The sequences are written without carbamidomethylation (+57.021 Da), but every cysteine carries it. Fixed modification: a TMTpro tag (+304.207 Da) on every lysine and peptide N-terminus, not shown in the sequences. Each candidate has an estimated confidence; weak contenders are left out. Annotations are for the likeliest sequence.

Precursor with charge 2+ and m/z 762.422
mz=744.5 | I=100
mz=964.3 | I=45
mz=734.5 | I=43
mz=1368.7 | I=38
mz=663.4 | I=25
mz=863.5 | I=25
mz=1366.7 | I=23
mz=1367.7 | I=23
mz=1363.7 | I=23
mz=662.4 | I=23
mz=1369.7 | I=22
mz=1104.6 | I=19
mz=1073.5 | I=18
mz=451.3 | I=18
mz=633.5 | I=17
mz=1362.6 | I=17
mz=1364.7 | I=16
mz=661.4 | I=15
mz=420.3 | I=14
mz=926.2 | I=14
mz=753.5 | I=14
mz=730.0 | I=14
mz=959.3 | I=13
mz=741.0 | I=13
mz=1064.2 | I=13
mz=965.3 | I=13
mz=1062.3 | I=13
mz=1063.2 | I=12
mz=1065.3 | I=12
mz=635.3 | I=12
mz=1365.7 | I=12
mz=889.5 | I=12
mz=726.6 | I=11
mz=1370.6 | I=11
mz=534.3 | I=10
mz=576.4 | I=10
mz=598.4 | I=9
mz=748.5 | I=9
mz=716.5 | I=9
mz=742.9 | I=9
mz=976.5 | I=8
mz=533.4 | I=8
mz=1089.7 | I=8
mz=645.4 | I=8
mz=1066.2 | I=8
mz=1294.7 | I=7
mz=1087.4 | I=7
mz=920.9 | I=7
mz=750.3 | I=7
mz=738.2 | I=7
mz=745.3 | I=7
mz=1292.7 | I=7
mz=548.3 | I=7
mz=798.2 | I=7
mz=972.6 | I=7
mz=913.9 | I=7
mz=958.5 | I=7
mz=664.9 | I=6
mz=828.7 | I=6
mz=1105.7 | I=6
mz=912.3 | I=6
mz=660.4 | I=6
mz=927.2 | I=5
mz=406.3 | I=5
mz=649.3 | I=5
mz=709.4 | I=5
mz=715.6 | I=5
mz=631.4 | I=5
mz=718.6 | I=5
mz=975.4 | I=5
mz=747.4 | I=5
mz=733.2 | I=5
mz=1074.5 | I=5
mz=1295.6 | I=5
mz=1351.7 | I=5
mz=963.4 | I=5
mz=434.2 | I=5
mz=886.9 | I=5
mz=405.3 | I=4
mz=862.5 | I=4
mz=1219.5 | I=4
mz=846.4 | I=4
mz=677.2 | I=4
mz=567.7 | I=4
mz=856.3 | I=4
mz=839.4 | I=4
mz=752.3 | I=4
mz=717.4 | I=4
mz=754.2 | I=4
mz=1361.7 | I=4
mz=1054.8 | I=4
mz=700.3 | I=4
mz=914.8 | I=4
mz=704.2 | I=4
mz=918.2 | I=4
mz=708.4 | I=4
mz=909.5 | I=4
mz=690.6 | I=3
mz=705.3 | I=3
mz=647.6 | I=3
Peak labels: b1 = 420.3; y1 = 451.3; b2 = 548.3; y2 = 598.4; b3 = 635.3; y3-18 = 708.4; y3-17 = 709.4; y3 = 726.6; prec-18^2+ = 753.5; y4 = 889.5; b5-17 = 909.5; y5-18 = 958.5; y5 = 976.5; b6 = 1073.5; b6 isotope = 1074.5; y6 = 1104.6; y6 isotope = 1105.7
Possible sequences:
* DQSYQFK [0.90]
Elemental formula: C57[13C]14H108N12[15N]4O20
Backbone bonds with an ion: 6 of 6
Source protein: Protein rogdi homolog (ROGDI, Q9GZN7)
Location: 131-137
Observed mass: 1522.829 Da
Order taken from the database: none

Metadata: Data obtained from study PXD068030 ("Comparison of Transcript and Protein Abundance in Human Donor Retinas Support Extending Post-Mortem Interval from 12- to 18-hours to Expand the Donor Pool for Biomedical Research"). Taxonomy: Homo sapiens. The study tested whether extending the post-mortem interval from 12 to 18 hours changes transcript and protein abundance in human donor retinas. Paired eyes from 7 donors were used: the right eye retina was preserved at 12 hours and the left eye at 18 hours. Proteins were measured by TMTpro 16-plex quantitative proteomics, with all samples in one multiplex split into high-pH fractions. Sample details: material: retina (macular punch inferior to fovea); mixed in multiplex: post-mortem interval 12 h and 18 h, 7 donors; fraction: high pH fraction 24% acetonitrile. The protein sample was treated with trypsin for digestion. Instrument: Orbitrap Eclipse; fragmentation: CID. Fragments were measured at unit resolution, so match them within 0.5 m/z.